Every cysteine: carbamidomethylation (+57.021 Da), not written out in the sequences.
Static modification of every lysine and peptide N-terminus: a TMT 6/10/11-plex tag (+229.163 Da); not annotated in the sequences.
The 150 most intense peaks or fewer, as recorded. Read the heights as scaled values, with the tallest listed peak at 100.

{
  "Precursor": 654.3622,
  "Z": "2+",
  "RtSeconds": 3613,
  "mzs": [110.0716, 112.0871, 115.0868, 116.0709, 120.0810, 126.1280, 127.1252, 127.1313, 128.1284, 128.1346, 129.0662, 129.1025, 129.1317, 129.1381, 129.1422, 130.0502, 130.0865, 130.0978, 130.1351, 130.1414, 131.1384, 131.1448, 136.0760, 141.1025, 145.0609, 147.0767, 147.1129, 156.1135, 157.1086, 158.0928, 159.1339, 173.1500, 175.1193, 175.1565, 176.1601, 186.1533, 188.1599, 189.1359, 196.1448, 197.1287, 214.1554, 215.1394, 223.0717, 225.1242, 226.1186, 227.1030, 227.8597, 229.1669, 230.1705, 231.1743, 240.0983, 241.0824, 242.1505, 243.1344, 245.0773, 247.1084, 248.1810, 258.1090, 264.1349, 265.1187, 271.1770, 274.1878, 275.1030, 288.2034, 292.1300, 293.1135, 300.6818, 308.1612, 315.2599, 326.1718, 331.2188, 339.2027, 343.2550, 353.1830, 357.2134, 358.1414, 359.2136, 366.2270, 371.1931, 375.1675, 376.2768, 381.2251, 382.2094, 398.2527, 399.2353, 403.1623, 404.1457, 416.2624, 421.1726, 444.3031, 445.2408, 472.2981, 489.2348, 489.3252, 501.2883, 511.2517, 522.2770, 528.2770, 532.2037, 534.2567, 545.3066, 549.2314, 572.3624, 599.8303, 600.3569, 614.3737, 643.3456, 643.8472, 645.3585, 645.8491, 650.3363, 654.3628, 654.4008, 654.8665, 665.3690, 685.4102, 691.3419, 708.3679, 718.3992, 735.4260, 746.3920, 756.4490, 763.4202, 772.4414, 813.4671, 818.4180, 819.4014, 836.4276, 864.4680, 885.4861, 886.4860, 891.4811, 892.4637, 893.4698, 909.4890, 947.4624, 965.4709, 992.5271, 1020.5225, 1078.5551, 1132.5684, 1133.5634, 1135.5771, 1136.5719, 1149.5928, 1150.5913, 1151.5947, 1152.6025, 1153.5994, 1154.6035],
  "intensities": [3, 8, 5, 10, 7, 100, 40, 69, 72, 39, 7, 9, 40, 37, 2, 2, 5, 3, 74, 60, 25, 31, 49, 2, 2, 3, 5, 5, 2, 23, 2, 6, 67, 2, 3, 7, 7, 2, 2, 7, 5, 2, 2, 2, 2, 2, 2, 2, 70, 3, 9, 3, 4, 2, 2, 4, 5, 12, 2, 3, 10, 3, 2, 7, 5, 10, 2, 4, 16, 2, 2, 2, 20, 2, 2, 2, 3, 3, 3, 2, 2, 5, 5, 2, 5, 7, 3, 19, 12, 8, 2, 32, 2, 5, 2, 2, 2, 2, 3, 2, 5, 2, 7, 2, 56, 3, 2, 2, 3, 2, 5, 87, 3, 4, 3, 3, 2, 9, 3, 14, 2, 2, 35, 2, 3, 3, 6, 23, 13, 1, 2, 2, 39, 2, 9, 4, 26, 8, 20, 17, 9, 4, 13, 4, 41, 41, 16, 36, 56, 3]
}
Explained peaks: 112.0871 Imm-R-NH3, 126.1280 reporter, 127.1252 reporter, 127.1313 reporter, 128.1284 reporter, 128.1346 reporter, 129.1317 reporter, 129.1381 reporter, 129.1422 reporter, 130.1351 reporter, 130.1414 reporter, 131.1384 reporter, 131.1448 reporter, 136.0760 Imm-Y, 157.1086 y1-H2O, 158.0928 y1-NH3, 175.1193 y1, 214.1554 internal QI-CO, 230.1705 cleaved tag, 231.1743 cleaved tag M+1, 240.0983 internal EQ-H2O, 242.1505 internal QI, 258.1090 internal EQ, 264.1349 internal QY-CO, 265.1187 internal YE-CO, 271.1770 y2-NH3, 275.1030 internal YE-H2O, 288.2034 y2, 292.1300 internal QY, 293.1135 internal YE, 315.2599 a1, 343.2550 b1, 353.1830 internal EQI-H2O, 371.1931 internal EQI, 398.2527 y3-H2O, 399.2353 y3-NH3, 403.1623 internal EQY-H2O, 416.2624 y3, 421.1726 internal EQY, 444.3031 a2, 472.2981 b2, 528.2770 y4-NH3, 534.2567 internal YEQI, 545.3066 y4, 549.2314 internal QYEQ, 572.3624 a3, 600.3569 b3, 645.3585 parent-H2O++, 645.8491 parent-NH3++, 654.3628 parent++, 654.8665 parent++ M+1, 691.3419 y5-NH3, 708.3679 y5, 735.4260 a4, 746.3920 b4-NH3, 763.4202 b4, 818.4180 y6-H2O, 819.4014 y6-NH3, 836.4276 y6, 864.4680 a5, 892.4637 b5, 893.4698 b5 M+1, 947.4624 y7-H2O, 965.4709 y7, 992.5271 a6, 1020.5225 b6
Call: LEQYEQIR
Estimated confidence: 99%
Also possible: -
PTMs: only the fixed ones; Chemical formula: C55[13C]4H95N14[15N]O18; Precursor error: +1.1 ppm; Matched intensity: 74%; Backbone bonds with an ion: 7 of 7; Protein: Inositol-3-phosphate synthase (Inos, O97477); Taxon: Drosophila melanogaster; Neutral mass: 1306.710 Da

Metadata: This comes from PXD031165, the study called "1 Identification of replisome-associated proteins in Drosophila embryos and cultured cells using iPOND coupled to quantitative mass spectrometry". In terms of species, the sample is from Drosophila melanogaster. Recorded for this sample: extract: iPOND streptavidin pull-down of EdU-labelled nascent chromatin; multiplexed conditions: EdU pulse and thymidine chase replicates. Protease used: trypsin. Precursor fragmentation: HCD.